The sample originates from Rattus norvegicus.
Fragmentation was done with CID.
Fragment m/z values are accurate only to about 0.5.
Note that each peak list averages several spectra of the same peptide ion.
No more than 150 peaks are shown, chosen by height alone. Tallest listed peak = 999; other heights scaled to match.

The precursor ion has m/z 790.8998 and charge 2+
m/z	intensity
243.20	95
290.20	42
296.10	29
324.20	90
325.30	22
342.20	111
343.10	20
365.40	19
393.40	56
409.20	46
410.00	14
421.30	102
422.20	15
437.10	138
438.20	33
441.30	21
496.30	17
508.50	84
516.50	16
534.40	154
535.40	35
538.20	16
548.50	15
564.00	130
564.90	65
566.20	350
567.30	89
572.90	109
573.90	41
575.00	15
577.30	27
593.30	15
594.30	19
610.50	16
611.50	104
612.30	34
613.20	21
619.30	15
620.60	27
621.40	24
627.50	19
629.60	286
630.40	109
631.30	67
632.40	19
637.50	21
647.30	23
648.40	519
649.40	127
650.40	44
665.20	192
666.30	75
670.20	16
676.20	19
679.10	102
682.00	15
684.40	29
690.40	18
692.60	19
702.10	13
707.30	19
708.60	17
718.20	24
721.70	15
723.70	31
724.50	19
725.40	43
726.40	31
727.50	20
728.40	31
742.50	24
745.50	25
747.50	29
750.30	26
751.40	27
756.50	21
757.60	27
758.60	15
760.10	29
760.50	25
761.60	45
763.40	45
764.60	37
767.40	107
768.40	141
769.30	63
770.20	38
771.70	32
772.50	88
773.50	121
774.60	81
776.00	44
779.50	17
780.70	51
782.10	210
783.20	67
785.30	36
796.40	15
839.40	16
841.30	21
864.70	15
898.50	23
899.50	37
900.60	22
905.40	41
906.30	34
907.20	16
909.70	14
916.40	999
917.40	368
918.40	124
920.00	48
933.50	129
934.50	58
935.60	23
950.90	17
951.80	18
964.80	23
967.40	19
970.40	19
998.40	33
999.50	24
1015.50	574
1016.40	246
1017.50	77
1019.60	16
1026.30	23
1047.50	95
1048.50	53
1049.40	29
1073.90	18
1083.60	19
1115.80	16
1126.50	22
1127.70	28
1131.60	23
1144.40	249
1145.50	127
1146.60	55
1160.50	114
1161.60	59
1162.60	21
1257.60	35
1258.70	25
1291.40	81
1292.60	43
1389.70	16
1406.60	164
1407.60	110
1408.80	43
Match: Q(pyro)LVLEVMHNLMDR
Match probability: 99%
Elemental formula: C68H113N19O20S2 | Monoisotopic mass: 1579.7851 Da | Matched intensity: 65% | Bond coverage: 11 of 12
Fragment assignments: 290.20 (y2) | 421.30 (y3) | 534.40 (y4) | 648.40 (y5) | 785.30 (y6) | 916.40 (y7) | 1015.50 (y8) | 508.50 (y8 2+) | 1144.40 (y9) | 572.90 (y9 2+) | 1257.60 (y10) | 629.60 (y10 2+) | 679.10 (y11 2+) | 324.20 (b3) | 437.10 (b4) | 566.20 (b5) | 665.20 (b6) | 933.50 (b8) | 1047.50 (b9) | 1160.50 (b10) | 1291.40 (b11) | 1406.60 (b12) | 998.40 (y8-NH3) | 1126.50 (y9-H2O) | 647.30 (b6-H2O) | 296.10 (a3) | 409.20 (a4) | 768.40 (a7 or y6-NH3) | 782.10 (precursor-H2O 2+) | 422.20 (y3 iso1) | 438.20 (b4 iso1) | 535.40 (y4 iso1) | 567.30 (b5 iso1) | 649.40 (y5 iso1) | 666.30 (b6 iso1) | 917.40 (y7 iso1) | 934.50 (b8 iso1) | 999.50 (y8-NH3 iso1) | 1016.40 (y8 iso1) | 1048.50 (b9 iso1) | 1145.50 (y9 iso1) | 1161.60 (b10 iso1) | 1258.70 (y10 iso1) | 1292.60 (b11 iso1) | 1407.60 (b12 iso1)